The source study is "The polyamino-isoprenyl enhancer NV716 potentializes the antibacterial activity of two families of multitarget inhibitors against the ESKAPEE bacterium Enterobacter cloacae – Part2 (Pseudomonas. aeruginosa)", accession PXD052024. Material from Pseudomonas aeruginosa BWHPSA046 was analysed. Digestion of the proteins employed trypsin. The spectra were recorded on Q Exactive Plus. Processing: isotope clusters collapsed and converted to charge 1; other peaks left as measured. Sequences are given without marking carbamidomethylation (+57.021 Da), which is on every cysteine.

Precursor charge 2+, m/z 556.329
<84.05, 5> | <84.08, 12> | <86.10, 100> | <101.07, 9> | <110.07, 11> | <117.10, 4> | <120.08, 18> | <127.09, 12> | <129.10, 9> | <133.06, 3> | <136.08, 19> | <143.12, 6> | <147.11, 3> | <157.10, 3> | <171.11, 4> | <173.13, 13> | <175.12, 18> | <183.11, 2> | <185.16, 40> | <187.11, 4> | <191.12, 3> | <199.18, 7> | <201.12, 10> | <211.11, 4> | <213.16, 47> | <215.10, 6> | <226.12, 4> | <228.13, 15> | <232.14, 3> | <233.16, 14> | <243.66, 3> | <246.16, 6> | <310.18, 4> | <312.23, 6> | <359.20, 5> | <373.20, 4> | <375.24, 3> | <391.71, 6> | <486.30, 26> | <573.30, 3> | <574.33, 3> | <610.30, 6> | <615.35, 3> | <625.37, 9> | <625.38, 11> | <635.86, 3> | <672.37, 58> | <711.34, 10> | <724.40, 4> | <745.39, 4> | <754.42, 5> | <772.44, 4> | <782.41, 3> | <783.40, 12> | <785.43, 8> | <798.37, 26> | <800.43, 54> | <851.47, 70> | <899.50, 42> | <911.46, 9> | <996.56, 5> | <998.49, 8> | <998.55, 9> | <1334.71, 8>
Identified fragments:
y1 +R 175.12
y4 +PTL 486.30
y5 +E 615.35
y6 +G 672.37
y7 +Q 800.43
y8 +V 899.50
b2 +VL 213.16
b3 +V 312.23
y7-NH3 783.40
y7-H2O++ 391.71
a2 185.16
internal-VQ 228.13
immonium E-H2O 84.05
immonium L/I 86.10
immonium Q 101.07
Possible sequences:
- VLVQGEPTLR (firm)
Elemental formula: C49H86N14O15; Calculated monoisotopic mass: 1110.6397 Da; Matched intensity: 52%; Backbone bonds with an ion: 6 of 9; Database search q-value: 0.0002; Neutral mass: 1110.643 Da; Order not shown by the fragments: V1-L2, P7-L9